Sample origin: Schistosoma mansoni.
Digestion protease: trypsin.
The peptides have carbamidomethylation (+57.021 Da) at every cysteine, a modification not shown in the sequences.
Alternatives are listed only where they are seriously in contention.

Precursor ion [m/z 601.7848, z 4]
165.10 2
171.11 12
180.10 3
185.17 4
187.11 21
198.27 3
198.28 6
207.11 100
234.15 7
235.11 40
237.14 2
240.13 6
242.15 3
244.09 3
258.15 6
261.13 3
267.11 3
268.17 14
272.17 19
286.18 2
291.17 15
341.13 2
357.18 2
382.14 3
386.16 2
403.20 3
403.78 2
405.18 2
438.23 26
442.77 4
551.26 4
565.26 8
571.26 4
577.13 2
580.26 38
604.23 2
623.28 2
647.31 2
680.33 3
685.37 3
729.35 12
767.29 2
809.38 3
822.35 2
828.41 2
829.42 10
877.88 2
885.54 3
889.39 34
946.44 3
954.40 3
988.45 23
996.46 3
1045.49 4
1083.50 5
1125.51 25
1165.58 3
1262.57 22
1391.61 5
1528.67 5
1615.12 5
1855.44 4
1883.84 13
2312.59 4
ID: YAVSVLQDHEHHVCYQFGSK, very high
PTMs: only the fixed ones | Calculated monoisotopic mass: 2403.1066 Da | Matched intensity: 68% | Bond coverage: 12 of 19
Fragment assignments: 171.11 AV internal; 187.11 VS internal; 207.11 a2; 234.15 y2; 235.11 b2; 237.14 HV internal; 240.13 AVS-H2O internal; 242.15 LQ internal; 244.09 QD internal; 258.15 AVS internal; 267.11 HE internal; 268.17 VSV-H2O internal; 286.18 VSV internal; 291.17 y3; 357.18 LQD internal; 382.14 DHE internal; 403.20 b4-H2O; 438.23 y4; 623.28 y10-NH3++; 729.35 y6; 822.35 y13++; 877.88 y14-NH3++; 889.39 y7; 988.45 y8; 1125.51 y9; 1262.57 y10; 1391.61 y11; 1528.67 y12